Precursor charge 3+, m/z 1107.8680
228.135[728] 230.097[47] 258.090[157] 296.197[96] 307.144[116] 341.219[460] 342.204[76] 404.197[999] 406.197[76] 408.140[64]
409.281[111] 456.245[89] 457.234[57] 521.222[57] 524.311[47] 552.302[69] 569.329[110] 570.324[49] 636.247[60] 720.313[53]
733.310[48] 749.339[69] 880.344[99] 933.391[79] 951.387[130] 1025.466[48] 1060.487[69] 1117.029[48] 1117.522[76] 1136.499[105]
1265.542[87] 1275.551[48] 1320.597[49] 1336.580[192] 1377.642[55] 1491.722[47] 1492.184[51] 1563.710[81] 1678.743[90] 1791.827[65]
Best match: LNLLDLDYELAEQLDNIAEK(cam)AC(cam)C(cam)GVPC(cam)K
ID confidence: 85%
PTMs: carbamidomethylation on K20, carbamidomethylation on C22, carbamidomethylation on C23 and carbamidomethylation on C27
Monoisotopic mass: 3320.5727 Da
Backbone bonds with an ion: 17 of 27
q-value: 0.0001
Residues whose order the peaks leave open: L1-N2, L4-D5, D7-E9, A11-Q13, N16-I17, C23-V25, C27-K28
Annotated peaks: 307.144 (y_2), 404.197 (y_3), 720.313 (y_6), 880.344 (y_7), 951.387 (y_8), 1136.499 (y_9), 1265.542 (y_10), 1336.580 (y_11), 1563.710 (y_13), 1678.743 (y_14), 1791.827 (y_15), 1060.487 (y_18++), 1117.029 (y_19++), 1320.597 (y_22++), 228.135 (b_2), 341.219 (b_3), 569.329 (b_5), 552.302 (b_5-NH3), 230.097 (internal PC(cam)-CO), 258.090 (internal PC(cam)), 342.204 (internal LLD), 406.197 (internal YEL), 408.140 (internal DYE), 456.245 (internal NLLD), 521.222 (internal LDYE), 1117.522 (y_19++ isotope)

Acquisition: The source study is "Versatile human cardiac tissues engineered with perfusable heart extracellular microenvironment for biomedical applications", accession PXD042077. Species sampled: Sus scrofa domesticus. Conditions of this sample: material: decellularized heart extracellular matrix hydrogel. Proteolytic enzyme: trypsin. Spectra from Q Exactive HF, fragmentation method HCD.